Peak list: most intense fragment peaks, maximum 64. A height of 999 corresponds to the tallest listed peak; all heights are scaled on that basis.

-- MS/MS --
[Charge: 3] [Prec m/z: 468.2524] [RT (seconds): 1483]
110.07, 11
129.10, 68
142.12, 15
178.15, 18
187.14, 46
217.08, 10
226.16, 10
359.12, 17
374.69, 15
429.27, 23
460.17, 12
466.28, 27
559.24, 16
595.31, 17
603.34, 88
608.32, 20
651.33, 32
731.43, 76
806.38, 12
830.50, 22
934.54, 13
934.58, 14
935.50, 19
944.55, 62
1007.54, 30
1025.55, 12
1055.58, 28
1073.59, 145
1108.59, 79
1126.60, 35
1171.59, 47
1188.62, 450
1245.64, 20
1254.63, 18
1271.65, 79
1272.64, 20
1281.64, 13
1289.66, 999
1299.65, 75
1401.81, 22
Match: LTDENVKHRKY (99%)
Molecular formula: C61H99N19O19 | Calculated mass: 1401.7365 Da | Mass error: -0.8 ppm | Intensity explained: 78% | Cleavages seen: 8 of 10 | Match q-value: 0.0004
Fragment ions:
- 110.07: imm H
- 187.14: a2
- 217.08: TD internal
- 359.12: DEN internal
- 460.17: TDEN internal
- 466.28: y3
- 603.34: y4
- 731.43: y5
- 830.50: y6
- 944.55: y7
- 1055.58: y8-H2O
- 1073.59: y8
- 1171.59: y9-NH3
- 1188.62: y9
- 1271.65: y10-H2O
- 1272.64: y10-NH3
- 1289.66: y10

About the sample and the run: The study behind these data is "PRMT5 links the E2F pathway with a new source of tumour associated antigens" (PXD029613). Source species: Homo sapiens. Sample details: strain: HCT116; material: colon cancer cells. No enzymatic digestion preceded the measurement of these peptides. Acquisition instrument: Orbitrap Fusion Lumos.